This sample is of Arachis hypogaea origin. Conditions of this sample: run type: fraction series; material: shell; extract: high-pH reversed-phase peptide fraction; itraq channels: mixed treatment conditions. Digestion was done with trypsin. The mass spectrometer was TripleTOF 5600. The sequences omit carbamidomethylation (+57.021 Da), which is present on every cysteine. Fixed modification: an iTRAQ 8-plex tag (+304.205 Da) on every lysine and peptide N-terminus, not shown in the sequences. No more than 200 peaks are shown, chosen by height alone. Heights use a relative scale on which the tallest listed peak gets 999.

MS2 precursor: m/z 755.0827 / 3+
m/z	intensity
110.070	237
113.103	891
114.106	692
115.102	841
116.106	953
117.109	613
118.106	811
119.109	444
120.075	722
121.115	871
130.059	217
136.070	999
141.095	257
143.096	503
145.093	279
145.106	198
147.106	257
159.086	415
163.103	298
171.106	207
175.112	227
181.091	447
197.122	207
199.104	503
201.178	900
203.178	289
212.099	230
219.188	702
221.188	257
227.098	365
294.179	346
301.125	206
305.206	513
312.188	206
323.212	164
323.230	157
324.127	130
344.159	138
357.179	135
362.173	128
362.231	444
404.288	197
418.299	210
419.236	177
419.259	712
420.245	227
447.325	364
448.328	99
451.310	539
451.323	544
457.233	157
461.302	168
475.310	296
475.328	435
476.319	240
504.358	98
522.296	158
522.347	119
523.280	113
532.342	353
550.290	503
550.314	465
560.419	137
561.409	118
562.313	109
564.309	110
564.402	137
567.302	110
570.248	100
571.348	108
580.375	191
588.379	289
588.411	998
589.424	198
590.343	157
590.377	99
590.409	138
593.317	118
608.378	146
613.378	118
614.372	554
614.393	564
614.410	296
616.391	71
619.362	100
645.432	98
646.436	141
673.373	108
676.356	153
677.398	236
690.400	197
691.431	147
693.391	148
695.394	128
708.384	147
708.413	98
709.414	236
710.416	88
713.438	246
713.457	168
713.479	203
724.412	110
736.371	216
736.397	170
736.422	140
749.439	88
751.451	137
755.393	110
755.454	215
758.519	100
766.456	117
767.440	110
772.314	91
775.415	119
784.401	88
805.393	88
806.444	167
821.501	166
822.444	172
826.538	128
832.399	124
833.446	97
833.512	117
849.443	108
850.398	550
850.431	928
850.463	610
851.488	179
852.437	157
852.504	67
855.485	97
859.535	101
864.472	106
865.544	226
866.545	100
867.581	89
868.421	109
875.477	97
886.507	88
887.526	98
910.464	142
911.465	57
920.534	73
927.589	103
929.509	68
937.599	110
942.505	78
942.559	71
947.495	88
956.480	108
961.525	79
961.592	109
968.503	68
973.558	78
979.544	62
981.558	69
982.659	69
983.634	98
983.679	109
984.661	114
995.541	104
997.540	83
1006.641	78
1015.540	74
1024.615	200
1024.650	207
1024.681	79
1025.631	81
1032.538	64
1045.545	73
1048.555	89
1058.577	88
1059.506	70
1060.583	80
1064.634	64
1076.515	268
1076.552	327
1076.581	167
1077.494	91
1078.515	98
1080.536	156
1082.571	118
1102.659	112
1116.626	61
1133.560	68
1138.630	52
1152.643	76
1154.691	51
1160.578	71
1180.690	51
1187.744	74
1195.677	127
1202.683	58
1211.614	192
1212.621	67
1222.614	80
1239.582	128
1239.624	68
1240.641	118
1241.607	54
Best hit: NMWNPEYPTLVYK (very high, 99%)
Molecular formula: C92[13C]14H159N23[15N]2O27S | Intensity explained: 26% | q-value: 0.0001 | Neutral mass: 2262.226 Da | Order not fixed by the main ion series: P5-E6
Assigned peaks:
113.103 reporter ion
114.106 reporter ion
115.102 reporter ion
116.106 reporter ion
117.109 reporter ion
118.106 reporter ion
119.109 reporter ion
121.115 reporter ion
419.259 b1
451.323 y1
522.296 a2
550.290 b2
614.372 y2
708.384 a3
713.457 y3
736.371 b3
826.538 y4
832.399 b4-H2O
850.431 b4
927.589 y5
1006.641 y6-H2O
1024.650 y6
1059.506 b6-NH3
1076.515 b6
1239.582 b7